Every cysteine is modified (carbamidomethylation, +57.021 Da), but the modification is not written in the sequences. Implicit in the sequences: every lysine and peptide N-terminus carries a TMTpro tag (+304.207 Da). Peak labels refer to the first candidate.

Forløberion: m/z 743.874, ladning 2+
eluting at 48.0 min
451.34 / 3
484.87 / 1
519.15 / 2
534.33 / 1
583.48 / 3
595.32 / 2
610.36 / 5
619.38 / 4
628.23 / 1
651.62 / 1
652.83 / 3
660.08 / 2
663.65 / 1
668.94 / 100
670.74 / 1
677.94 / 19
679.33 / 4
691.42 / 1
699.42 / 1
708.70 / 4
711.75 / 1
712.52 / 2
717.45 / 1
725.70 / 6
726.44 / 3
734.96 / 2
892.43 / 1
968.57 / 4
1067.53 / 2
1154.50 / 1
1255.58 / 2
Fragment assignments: 1067.53 = b7; 1255.58 = b9; 677.94 = b10^2; 734.96 = p-H2O^2
Possible identities: {"LSSEMNTSTVN": "85%"}
Monoisotopic mass: 1485.7306 Da; Cleavages seen: 3 of 10; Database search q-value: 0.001; Protein match: Lamin-B1 (LMNB1, P20700); Residues: 277-287; Precursor neutral mass: 1485.733 Da; Termini: one end was not made by the enzyme; Residues whose order the peaks leave open: L1-T7, S8-T9

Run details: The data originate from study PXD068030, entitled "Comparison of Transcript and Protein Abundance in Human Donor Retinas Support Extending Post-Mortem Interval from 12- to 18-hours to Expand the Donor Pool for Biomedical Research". Species sampled: Homo sapiens. Sample conditions: material: retina (macular punch inferior to fovea); mixed in multiplex: post-mortem interval 12 h and 18 h, 7 donors; fraction: high pH fraction 20% acetonitrile. The proteins had been digested by trypsin. Fragment spectra were generated by CID and measured on Orbitrap Eclipse. Low-resolution MS/MS; allow 0.5 m/z on fragment masses.